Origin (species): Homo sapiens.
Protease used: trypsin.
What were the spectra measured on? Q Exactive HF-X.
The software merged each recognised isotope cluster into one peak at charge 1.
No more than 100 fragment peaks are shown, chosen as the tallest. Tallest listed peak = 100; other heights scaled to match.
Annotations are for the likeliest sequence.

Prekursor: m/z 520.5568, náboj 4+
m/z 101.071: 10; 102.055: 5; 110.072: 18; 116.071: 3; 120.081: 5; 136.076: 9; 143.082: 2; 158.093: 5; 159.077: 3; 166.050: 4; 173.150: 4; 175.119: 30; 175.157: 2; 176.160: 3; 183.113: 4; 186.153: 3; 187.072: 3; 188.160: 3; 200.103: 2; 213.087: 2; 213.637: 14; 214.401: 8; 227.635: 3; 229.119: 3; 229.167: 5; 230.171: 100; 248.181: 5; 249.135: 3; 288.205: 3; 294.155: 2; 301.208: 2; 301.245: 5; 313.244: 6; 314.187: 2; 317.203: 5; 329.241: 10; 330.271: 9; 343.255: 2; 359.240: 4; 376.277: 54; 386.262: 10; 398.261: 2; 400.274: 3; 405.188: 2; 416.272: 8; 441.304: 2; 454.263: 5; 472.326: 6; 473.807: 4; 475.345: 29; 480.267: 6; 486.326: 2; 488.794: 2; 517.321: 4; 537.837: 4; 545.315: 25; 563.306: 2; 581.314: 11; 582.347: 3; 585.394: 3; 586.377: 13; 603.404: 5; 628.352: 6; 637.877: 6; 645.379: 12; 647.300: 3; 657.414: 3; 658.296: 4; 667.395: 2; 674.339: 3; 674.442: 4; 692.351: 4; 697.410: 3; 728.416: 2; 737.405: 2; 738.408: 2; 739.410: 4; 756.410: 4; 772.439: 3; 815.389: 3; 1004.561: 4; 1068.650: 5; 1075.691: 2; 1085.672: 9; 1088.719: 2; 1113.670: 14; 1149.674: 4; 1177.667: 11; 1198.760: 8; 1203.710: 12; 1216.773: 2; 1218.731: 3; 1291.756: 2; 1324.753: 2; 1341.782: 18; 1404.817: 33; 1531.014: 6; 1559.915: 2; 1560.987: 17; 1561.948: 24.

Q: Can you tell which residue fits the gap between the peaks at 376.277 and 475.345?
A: The spacing of 99.068 matches valine (V), whose residue mass is 99.068.

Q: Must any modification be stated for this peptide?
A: Yes. Mods: a TMT 6/10/11-plex tag on the N-terminus, oxidation on M4, a TMT 6/10/11-plex tag on K6 and a TMT 6/10/11-plex tag on K12.

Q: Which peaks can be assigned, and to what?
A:
101.071 → imm Q
102.055 → imm E
230.171 → intact tag
301.245 → a1
329.241 → b1
376.277 → y1
398.261 → b2-H2O
416.272 → b2
475.345 → y2
517.321 → a3
545.315 → b3
585.394 → y3-H2O
586.377 → y3-NH3
603.404 → y3
628.352 → b4-CH4SO
657.414 → y4-NH3
674.339 → b4-H2O
674.442 → y4
692.351 → b4
756.410 → b5-CH4SO
772.439 → y5-NH3
1113.670 → b6-CH4SO
1149.674 → a6
1177.667 → b6
1341.782 → b8-CH4SO

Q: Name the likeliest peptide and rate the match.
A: [TMT6plex]-VSEM[Oxidation]QK[TMT6plex]LDAQVK[TMT6plex], probability 0.99

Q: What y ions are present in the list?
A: y1, y2, y3 and y4.